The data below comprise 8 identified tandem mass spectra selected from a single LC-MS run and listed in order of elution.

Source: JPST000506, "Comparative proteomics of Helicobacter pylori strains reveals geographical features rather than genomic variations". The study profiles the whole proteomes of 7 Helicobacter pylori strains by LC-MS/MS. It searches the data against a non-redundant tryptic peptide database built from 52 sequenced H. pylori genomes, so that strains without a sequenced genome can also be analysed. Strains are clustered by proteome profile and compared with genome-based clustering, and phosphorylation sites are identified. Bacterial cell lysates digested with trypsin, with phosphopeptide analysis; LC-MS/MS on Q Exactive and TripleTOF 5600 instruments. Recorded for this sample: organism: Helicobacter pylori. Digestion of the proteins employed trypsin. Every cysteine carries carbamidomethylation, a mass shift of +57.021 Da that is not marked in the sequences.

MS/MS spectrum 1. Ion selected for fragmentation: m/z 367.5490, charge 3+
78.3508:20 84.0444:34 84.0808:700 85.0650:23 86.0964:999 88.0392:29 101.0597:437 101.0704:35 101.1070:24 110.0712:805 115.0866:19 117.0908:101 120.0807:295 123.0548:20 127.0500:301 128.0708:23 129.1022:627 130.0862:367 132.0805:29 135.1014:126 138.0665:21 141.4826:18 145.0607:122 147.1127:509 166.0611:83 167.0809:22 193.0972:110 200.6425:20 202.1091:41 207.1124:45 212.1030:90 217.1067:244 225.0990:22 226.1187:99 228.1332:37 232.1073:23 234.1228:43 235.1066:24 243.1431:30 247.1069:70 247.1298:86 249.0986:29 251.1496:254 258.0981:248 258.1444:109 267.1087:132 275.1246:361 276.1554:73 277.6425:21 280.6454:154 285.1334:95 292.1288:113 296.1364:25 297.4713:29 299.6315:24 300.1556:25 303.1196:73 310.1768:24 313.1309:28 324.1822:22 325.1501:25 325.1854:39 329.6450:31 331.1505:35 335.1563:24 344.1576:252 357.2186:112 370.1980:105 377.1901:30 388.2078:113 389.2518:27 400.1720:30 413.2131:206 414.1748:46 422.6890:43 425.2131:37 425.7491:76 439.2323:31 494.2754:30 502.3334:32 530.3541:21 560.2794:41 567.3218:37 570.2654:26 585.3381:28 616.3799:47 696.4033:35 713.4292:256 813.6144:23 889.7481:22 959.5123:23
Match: IHHPNLNKK (99%)
Mods: none | Molecular formula: C49H81N17O12 | Theoretical neutral mass: 1099.6251 Da | Residues whose order the peaks leave open: N7-K8
Fragment assignments:
84.0808,imm. K-NH3
86.0964,imm. L/I
101.1070,imm. K
110.0712,imm. H
129.1022,y1-H2O+
130.0862,y1-NH3+
147.1127,y1+
251.1496,b2+
300.1556,b5++
325.1854,int PNL
357.2186,y6++
370.1980,b3-H2O+
388.2078,b3+
389.2518,y3+
425.7491,y7++
439.2323,int PNLN
494.2754,y8++
502.3334,y4+
567.3218,int PNLNK
616.3799,y5+
696.4033,y6-NH3+
713.4292,y6+

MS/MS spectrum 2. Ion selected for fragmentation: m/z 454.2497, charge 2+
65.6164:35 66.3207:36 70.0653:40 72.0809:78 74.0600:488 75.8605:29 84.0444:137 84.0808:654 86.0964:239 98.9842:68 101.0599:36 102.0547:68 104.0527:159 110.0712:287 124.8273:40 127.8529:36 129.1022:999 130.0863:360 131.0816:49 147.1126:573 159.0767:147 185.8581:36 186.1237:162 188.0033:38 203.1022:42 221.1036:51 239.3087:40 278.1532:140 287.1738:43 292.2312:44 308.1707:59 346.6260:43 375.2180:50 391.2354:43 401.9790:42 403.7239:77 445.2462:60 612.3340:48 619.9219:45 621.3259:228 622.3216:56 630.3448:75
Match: TGKTELMK (99%)
Mods: none | Molecular formula: C38H70N10O13S | Theoretical neutral mass: 906.4845 Da | Residues whose order the peaks leave open: T4-E5
Fragment assignments:
74.0600,a1+
84.0444,imm. E-H2O
84.0808,imm. K-NH3
86.0964,imm. L/I
102.0547,imm. E
104.0527,imm. M
129.1022,y1-H2O+
130.0863,y1-NH3+
131.0816,a2+
147.1126,y1+
159.0767,b2+
186.1237,int GK
278.1532,y2+
287.1738,b3+
375.2180,y6++
391.2354,y3+
403.7239,y7++
445.2462,precursor-H2O++
612.3340,b6-H2O+
621.3259,y5+
630.3448,b6+

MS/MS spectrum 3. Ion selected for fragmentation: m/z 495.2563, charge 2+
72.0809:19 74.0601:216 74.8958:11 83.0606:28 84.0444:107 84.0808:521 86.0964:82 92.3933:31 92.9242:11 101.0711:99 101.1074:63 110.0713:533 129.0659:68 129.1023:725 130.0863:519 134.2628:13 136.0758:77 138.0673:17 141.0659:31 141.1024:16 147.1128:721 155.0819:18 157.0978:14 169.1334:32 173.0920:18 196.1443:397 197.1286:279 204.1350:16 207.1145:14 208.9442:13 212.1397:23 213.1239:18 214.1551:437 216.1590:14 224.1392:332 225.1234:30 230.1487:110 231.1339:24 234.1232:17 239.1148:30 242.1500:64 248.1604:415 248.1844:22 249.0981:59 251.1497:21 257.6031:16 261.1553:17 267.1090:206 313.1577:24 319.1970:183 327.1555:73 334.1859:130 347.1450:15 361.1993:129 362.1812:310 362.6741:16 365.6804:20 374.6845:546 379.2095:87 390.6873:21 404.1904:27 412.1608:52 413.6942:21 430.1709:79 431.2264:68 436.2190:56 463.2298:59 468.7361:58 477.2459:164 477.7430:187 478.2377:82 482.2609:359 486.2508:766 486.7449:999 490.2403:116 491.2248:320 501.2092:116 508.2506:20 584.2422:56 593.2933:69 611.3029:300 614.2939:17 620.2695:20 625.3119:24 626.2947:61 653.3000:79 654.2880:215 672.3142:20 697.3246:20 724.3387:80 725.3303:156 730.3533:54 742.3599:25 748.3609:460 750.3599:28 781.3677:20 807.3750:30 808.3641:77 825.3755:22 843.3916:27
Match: QLHEYATK (99%)
Mods: none | Molecular formula: C44H68N12O14 | Theoretical neutral mass: 988.4978 Da | Residues whose order the peaks leave open: none
Fragment assignments:
74.0601,imm. T
84.0444,imm. E-H2O
84.0808,imm. K-NH3
86.0964,imm. L/I
101.0711,a1+
101.1074,imm. K
110.0713,imm. H
129.1023,y1-H2O+
130.0863,y1-NH3+
136.0758,imm. Y
147.1128,y1+
155.0819,int AT-H2O
173.0920,int AT
214.1551,a2+
224.1392,b2-H2O+
225.1234,b2-NH3+
230.1487,y2-H2O+
231.1339,y2-NH3+
239.1148,int HE-CO
242.1500,b2+
248.1604,y2+
249.0981,int HE-H2O
251.1497,int LH
267.1090,int HE
319.1970,y3+
327.1555,b5-H2O++
361.1993,b3-H2O+
362.1812,b3-NH3+
362.6741,b6-H2O++
365.6804,y6-H2O++
374.6845,y6++
379.2095,b3+
412.1608,int HEY-H2O
413.6942,b7-NH3++
430.1709,int HEY
431.2264,y7++
482.2609,y4+
486.2508,precursor-H2O++
486.7449,precursor-NH3++
490.2403,b4-H2O+
491.2248,b4-NH3+
501.2092,int HEYA
508.2506,b4+
593.2933,y5-H2O+
611.3029,y5+
653.3000,b5-H2O+
654.2880,b5-NH3+
724.3387,b6-H2O+
725.3303,b6-NH3+
730.3533,y6-H2O+
748.3609,y6+
843.3916,b7+

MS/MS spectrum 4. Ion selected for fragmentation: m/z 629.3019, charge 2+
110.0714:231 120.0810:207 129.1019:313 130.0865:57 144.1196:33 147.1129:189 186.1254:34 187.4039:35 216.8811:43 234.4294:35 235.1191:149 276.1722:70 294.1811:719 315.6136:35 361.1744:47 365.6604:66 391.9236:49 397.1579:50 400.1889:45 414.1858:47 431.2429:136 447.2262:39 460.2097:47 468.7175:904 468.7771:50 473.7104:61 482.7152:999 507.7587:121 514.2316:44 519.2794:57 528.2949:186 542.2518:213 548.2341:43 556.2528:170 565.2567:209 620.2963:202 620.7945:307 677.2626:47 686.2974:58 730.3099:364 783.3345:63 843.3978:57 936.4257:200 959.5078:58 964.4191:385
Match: NENRDTPHFK (98%)
Mods: none | Molecular formula: C53H80N18O18 | Theoretical neutral mass: 1256.5898 Da | Residues whose order the peaks leave open: N1-E2, N3-R4, D5-T6
Fragment assignments:
110.0714,imm. H
120.0810,imm. F
129.1019,y1-H2O+
130.0865,y1-NH3+
147.1129,y1+
235.1191,int PH
276.1722,y2-H2O+
294.1811,y2+
365.6604,b6++
414.1858,b7++
431.2429,y3+
473.7104,b8-H2O++
482.7152,b8++
507.7587,y8++
514.2316,b4+
528.2949,y4+
556.2528,b9++
620.2963,precursor-H2O++
620.7945,precursor-NH3++
730.3099,b6+
936.4257,a8+
964.4191,b8+

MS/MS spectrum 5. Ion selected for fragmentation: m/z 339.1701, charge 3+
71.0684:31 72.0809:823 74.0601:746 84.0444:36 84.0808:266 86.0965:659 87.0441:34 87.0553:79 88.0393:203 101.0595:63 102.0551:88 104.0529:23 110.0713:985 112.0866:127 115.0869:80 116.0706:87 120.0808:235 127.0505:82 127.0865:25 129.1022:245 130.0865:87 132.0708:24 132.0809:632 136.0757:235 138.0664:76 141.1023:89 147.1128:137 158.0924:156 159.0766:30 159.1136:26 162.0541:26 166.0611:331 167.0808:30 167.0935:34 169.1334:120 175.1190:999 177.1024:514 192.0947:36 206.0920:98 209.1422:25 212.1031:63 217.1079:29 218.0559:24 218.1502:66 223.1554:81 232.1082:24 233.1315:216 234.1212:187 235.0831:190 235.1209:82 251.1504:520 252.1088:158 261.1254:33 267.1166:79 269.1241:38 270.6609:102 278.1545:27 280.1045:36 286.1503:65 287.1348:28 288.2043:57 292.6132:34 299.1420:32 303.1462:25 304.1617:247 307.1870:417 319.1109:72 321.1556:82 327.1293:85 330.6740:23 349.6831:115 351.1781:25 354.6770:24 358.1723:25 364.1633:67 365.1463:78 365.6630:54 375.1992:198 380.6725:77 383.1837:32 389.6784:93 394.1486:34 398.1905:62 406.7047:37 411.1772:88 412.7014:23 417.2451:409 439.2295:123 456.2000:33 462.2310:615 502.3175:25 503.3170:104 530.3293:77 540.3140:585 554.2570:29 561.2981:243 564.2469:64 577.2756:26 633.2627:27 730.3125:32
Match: IHPNDTYR (85%)
Mods: none | Molecular formula: C44H66N14O14 | Theoretical neutral mass: 1014.4883 Da | Residues whose order the peaks leave open: I1-H2, P3-N4, T6-Y7
Fragment assignments:
74.0601,imm. T
86.0965,imm. L/I
87.0553,imm. N
88.0393,imm. D
110.0713,imm. H
112.0866,imm. R-NH3
136.0757,imm. Y
158.0924,y1-NH3+
175.1190,y1+
223.1554,a2+
251.1504,b2+
321.1556,y2-NH3+
327.1293,int PND
383.1837,y6++
439.2295,y3+
554.2570,y4+
577.2756,b5+

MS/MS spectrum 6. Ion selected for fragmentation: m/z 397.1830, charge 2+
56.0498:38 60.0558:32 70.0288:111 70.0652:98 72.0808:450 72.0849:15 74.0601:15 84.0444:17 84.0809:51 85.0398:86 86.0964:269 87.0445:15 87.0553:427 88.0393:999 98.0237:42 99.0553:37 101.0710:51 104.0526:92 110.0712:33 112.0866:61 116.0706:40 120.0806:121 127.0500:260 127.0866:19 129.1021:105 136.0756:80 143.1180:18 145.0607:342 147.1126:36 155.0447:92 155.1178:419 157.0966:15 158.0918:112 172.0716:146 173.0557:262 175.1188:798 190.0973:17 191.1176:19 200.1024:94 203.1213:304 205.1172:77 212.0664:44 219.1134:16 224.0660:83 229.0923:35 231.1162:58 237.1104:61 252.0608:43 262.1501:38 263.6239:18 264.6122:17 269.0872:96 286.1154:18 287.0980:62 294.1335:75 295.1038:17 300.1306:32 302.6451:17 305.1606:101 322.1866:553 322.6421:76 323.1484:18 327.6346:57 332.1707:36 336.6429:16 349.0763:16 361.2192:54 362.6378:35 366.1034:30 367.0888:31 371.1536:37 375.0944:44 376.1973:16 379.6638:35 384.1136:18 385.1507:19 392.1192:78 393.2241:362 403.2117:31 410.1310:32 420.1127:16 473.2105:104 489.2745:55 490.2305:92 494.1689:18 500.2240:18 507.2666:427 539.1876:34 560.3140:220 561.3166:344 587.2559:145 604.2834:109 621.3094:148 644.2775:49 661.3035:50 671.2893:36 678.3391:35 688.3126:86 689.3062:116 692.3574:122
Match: DGNNAFR (99%)
Mods: none | Molecular formula: C32H48N12O12 | Theoretical neutral mass: 792.3515 Da | Residues whose order the peaks leave open: D1-G2
Fragment assignments:
87.0553,imm. N
88.0393,a1+
112.0866,imm. R-NH3
120.0806,imm. F
145.0607,a2+
155.0447,b2-H2O+
158.0918,y1-NH3+
172.0716,int GN
173.0557,b2+
175.1188,y1+
191.1176,int AF-CO
219.1134,int AF
229.0923,int NN
269.0872,b3-H2O+
286.1154,int GNN
287.0980,b3+
300.1306,int NNA
302.6451,y5-NH3++
305.1606,y2-NH3+
322.1866,y2+
376.1973,y3-NH3+
384.1136,b4-NH3+
393.2241,y3+
507.2666,y4+
604.2834,y5-NH3+
621.3094,y5+
661.3035,y6-NH3+

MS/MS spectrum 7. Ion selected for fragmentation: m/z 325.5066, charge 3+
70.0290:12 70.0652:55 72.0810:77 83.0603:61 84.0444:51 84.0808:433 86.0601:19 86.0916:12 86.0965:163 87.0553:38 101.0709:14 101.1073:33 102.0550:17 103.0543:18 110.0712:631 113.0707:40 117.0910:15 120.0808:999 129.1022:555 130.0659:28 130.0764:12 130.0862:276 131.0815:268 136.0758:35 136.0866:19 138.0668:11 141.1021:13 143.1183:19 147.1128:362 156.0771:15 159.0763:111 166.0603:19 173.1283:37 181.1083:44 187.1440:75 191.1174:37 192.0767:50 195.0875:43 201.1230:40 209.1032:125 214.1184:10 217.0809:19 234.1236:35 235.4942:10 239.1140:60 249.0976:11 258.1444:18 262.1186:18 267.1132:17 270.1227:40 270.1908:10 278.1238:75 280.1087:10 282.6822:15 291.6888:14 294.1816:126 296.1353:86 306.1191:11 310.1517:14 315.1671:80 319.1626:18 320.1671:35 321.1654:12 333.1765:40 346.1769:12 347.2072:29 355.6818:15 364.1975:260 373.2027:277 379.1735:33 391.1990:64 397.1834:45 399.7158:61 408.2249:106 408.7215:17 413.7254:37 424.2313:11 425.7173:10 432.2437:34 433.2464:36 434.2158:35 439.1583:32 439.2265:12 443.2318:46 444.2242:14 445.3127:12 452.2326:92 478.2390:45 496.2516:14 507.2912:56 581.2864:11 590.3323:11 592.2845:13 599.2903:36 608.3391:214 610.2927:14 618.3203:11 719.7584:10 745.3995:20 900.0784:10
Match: ASAHTVNFK (99%)
Mods: none | Molecular formula: C43H67N13O13 | Theoretical neutral mass: 973.4981 Da | Residues whose order the peaks leave open: none
Fragment assignments:
72.0810,imm. V
84.0808,imm. K-NH3
87.0553,imm. N
101.1073,imm. K
110.0712,imm. H
120.0808,imm. F
129.1022,y1-H2O+
130.0862,y1-NH3+
131.0815,a2+
147.1128,y1+
159.0763,b2+
173.1283,int TV-CO
181.1083,int AH-CO
201.1230,int TV
209.1032,int AH
214.1184,int VN
234.1236,int NF-CO
239.1140,int HT
262.1186,int NF
278.1238,int SAH-H2O
294.1816,y2+
296.1353,int SAH
310.1517,int AHT
315.1671,int TVN
364.1975,y6-H2O++
373.2027,y6++
391.1990,y3-NH3+
397.1834,int SAHT
399.7158,y7-H2O++
408.2249,y3+
408.7215,y7++
443.2318,y8-H2O++
452.2326,y8++
507.2912,y4+
590.3323,y5-H2O+
608.3391,y5+
745.3995,y6+

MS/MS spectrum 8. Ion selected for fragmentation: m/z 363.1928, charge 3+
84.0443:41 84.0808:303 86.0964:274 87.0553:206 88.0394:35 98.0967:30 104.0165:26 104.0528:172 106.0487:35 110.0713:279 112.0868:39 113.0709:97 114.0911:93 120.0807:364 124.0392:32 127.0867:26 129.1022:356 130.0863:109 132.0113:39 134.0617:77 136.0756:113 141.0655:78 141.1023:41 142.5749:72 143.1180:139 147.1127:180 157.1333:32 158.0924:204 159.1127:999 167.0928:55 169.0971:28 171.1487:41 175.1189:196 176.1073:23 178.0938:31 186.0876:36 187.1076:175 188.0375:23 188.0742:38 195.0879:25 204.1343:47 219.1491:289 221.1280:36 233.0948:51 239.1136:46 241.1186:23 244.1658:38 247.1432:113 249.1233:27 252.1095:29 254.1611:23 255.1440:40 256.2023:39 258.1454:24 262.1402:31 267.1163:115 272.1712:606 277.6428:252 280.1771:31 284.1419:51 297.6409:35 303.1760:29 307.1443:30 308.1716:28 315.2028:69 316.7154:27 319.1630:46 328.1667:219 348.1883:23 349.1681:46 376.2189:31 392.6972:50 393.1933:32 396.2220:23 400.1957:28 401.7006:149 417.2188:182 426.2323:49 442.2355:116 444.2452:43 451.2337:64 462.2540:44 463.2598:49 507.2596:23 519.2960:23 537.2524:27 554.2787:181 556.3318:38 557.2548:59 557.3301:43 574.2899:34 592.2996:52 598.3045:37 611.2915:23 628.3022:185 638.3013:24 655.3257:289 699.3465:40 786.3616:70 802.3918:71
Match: SVVFTHNQR (99%)
Mods: none | Molecular formula: C47H74N16O14 | Theoretical neutral mass: 1086.5570 Da | Residues whose order the peaks leave open: S1-V2
Fragment assignments:
84.0443,imm. Q-NH3
87.0553,imm. N
110.0713,imm. H
112.0868,imm. R-NH3
120.0807,imm. F
158.0924,y1-NH3+
159.1127,a2+
169.0971,b2-H2O+
175.1189,y1+
187.1076,b2+
219.1491,int VF-CO
221.1280,int FT-CO
239.1136,int TH
247.1432,int VF
249.1233,int FT
252.1095,int HN
277.6428,y4++
303.1760,y2+
319.1630,y5-H2O++
328.1667,y5++
348.1883,int VFT
392.6972,y6-H2O++
400.1957,y3-NH3+
401.7006,y6++
417.2188,y3+
451.2337,y7++
537.2524,y4-NH3+
554.2787,y4+
638.3013,y5-NH3+
655.3257,y5+
802.3918,y6+